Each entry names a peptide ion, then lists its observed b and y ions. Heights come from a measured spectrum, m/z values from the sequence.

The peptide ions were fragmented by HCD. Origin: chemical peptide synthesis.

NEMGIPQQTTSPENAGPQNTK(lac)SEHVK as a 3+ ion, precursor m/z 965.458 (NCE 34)
147.113(125) (y1)
244.093(792) (b2)
375.133(370) (b3)
383.240(125) (y3)
432.155(999) (b4)
545.239(131) (b5)
599.315(171) (y5)
620.320(133) (y10++)
799.431(123) (y6)
854.418(72) (y15++)
900.479(141) (y7)
948.458(139) (y17++)
1014.521(142) (y8)
1175.567(345) (y21++)
1239.633(247) (y10)
1296.654(377) (y11)
1367.691(172) (y12)
1707.830(236) (y15)
1794.862(103) (y16)

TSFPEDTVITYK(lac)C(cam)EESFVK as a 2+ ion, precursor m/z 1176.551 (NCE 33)
147.113(479) (y1)
189.087(255) (b2)
246.181(313) (y2)
393.250(361) (y3)
480.282(999) (y4)
562.251(136) (b5)
609.324(498) (y5)
738.367(512) (y6)
778.325(202) (b7)
898.398(160) (y7)
1126.027(283) (y18++)

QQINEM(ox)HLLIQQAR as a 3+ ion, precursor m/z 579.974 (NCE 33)
175.119(162) (y1)
246.156(49) (y2)
257.124(80) (b2)
308.182(10) (y5++)
370.208(23) (b3)
374.215(123) (y3)
449.198(8) (b7++)
484.251(19) (b4)
489.796(146) (y8++)
502.273(419) (y4)
563.313(64) (y9++)
615.357(607) (y5)
618.824(78) (b10++)
627.835(41) (y10++)
684.856(217) (y11++)
728.441(999) (y6)
741.398(112) (y12++)
746.882(13) (b12++)
841.525(510) (y7)
978.584(225) (y8)
1010.472(12) (b8)
1125.620(19) (y9)

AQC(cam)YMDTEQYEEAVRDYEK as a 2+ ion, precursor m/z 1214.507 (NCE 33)
147.113(132) (y1)
200.103(999) (b2)
276.155(147) (y2)
360.134(956) (b3)
439.219(245) (y3)
809.415(299) (y6)
880.452(397) (y7)
1009.495(418) (y8)
1138.537(420) (y9)
1301.601(665) (y10)
1429.659(430) (y11)
1558.702(315) (y12)
1659.750(440) (y13)
1905.817(426) (y15)

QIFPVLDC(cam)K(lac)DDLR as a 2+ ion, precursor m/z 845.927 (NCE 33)
175.119(999) (y1)
242.150(503) (b2)
288.203(673) (y2)
389.218(164) (b3)
403.230(355) (y3)